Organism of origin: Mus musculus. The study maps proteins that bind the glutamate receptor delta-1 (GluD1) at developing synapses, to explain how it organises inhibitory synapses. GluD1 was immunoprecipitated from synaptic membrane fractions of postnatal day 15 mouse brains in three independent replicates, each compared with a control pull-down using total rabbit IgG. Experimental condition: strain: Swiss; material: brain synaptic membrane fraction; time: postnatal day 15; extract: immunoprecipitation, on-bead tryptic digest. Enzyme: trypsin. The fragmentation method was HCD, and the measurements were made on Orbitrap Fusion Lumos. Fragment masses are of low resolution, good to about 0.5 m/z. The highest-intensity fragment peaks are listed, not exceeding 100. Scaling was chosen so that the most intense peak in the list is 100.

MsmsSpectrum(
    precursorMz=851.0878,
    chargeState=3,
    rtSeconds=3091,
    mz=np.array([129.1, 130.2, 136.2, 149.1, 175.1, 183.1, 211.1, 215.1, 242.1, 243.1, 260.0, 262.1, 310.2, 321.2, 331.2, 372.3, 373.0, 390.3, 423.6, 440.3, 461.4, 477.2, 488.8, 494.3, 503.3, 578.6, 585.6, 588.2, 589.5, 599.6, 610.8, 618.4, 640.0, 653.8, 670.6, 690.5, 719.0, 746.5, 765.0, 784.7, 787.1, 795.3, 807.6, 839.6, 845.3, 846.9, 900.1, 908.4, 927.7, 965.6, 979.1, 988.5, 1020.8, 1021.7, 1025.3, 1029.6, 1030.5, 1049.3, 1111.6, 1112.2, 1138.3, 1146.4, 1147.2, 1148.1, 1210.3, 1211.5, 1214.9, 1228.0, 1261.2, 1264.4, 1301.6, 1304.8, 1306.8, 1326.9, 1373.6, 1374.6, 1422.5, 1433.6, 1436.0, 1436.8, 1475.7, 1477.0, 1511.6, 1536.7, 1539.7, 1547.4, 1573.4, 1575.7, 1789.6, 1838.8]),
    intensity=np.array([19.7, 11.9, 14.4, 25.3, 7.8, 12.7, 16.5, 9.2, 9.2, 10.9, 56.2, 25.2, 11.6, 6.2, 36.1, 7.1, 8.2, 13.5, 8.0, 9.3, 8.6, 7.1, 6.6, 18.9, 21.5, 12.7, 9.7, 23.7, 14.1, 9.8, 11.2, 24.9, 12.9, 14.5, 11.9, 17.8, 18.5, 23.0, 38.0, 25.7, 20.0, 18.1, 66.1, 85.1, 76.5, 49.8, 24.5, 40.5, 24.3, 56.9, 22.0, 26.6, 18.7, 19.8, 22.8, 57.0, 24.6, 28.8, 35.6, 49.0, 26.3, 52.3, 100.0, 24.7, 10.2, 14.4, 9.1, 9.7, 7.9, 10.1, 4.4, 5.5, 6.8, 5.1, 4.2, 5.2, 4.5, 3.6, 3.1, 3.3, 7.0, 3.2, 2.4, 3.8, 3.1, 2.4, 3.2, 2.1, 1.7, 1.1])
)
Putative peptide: MQAYQDIKAKEEQELQDIQSR (near certain)
PTMs: none | Calculated mass: 2550.2384 Da | Mass error: +1.2 ppm | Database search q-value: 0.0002 | Protein match: Neuronal membrane glycoprotein M6-b (Gpm6b, P35803)
Peak annotations: 175.1: y1, 262.1: y2, 390.3: y3, 503.3: y4, 618.4: y5, 746.5: y6, 988.5: y8, 1374.6: y11, 908.4: y15++, 965.6: y16++, 1029.6: y17++, 1146.4: y19++, 765.0: y19+++, 807.6: y20+++, 260.0: b2, 331.2: b3, 494.3: b4, 1049.3: b9, 1306.8: b11, 653.8: b11++, 846.9: b14++, 1025.3: b17++, 372.3: y3-H2O, 242.1: b2-H2O, 243.1: b2-NH3, 477.2: b4-NH3, 845.3: precursor-H2O+++, 136.2: Y immonium